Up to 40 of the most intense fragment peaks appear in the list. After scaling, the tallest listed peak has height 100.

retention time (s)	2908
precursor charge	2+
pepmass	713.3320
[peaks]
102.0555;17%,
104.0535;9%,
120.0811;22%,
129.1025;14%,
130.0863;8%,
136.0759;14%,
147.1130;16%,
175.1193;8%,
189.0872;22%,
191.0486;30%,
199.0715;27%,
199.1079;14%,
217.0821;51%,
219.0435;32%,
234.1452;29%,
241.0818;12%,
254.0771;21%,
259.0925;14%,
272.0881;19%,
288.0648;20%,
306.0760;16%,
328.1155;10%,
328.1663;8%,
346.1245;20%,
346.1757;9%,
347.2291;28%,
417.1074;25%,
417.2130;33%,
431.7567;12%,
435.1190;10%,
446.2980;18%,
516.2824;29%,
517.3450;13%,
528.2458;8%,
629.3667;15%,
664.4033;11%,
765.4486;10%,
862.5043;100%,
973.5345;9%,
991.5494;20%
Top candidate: DCSEEPTFAVLSK (firm, 99%)
Mods: none
Chemical formula: C61H96N14O23S
Precursor error: +0.1 ppm
Matched intensity: 89%
Bonds covered: 10 of 12
Measured neutral mass: 1424.649 Da
Order not shown by the fragments: D1-C2, F8-A9
Peak assignments: 862.5043 is y8 | 217.0821 is int(SE) | 417.2130 is int(PTFA) | 219.0435 is b2 | 191.0486 is a2 | 516.2824 is int(PTFAV) | 234.1452 is y2 | 347.2291 is y3 | 199.0715 is int(SE-H2O) | 417.1074 is b4-H2O | 189.0872 is int(SE-CO) | 120.0811 is imm F | 346.1245 is int(SEE) | 991.5494 is y9 | 288.0648 is b3-H2O | 446.2980 is y4 | 102.0555 is imm E | 147.1130 is y1 | 306.0760 is b3 | 629.3667 is int(PTFAVL) | 259.0925 is int(EE) | 129.1025 is y1-H2O | 199.1079 is int(PT) | 431.7567 is y8 2+ | 241.0818 is int(EE-H2O) | 664.4033 is y6 | 765.4486 is y7 | 435.1190 is b4 | 328.1155 is int(SEE-H2O) | 346.1757 is int(PTF) | 973.5345 is y9-H2O | 328.1663 is int(PTF-H2O) | 130.0863 is y1-NH3

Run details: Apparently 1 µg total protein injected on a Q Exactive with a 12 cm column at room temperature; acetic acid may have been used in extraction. The proteins were cleaved with trypsin. Fragmentation method: HCD.